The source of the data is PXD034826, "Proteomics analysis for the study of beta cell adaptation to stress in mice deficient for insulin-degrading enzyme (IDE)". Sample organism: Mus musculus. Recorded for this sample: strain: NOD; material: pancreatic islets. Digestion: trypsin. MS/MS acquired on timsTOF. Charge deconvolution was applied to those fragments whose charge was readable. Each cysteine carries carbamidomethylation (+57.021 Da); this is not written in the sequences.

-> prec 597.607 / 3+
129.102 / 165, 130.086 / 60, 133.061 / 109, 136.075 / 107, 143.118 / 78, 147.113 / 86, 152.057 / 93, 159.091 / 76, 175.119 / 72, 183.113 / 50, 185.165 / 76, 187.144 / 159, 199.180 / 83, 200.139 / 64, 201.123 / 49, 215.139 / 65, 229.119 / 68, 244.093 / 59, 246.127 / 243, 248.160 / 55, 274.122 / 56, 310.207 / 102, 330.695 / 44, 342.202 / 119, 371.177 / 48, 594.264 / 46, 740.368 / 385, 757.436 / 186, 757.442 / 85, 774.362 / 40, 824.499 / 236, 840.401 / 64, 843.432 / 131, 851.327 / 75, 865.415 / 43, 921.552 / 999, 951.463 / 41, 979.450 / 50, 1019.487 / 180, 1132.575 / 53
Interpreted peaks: nothing assigned
Candidate sequences: unidentified
Observed mass: 1789.799 Da